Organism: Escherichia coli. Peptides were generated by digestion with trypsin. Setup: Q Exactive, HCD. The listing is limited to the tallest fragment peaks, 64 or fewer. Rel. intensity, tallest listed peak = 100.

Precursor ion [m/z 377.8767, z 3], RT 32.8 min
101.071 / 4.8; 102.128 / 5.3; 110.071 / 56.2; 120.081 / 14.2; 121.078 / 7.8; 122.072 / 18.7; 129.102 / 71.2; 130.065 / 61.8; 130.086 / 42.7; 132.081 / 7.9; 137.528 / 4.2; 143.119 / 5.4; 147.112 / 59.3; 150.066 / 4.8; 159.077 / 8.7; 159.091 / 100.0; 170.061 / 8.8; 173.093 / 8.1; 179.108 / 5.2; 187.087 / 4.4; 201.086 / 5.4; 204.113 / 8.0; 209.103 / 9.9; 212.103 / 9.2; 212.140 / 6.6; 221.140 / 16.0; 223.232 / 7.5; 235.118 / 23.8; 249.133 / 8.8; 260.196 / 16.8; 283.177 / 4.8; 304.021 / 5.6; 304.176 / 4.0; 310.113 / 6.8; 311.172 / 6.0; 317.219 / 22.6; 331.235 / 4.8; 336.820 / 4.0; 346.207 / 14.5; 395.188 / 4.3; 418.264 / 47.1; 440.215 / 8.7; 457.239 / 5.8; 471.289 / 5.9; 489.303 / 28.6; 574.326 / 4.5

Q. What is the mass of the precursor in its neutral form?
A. With 1.00728 as the proton mass, (m/z − 1.00728) × 3 = 1130.608 Da.

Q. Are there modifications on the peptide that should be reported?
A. No modifications to list.

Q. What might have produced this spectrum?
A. {"KAEQWATGLK": "99%"}

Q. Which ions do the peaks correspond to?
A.
ion	m/z
imm Q	101.071
y1-H2O	129.102
y1-NH3	130.086
y1	147.112
internal TG	159.077
imm W	159.091
internal AT	173.093
internal AE	201.086
y2	260.196
b3-H2O	311.172
y3	317.219
y4	418.264
b4-NH3	440.215
b4	457.239
y5-H2O	471.289
y5	489.303

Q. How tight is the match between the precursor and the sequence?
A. By calculation the m/z is 377.8767, which means an error of -0.1 ppm.

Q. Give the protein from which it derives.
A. Outer membrane porin F (ompF, P02931), residues 232 to 241.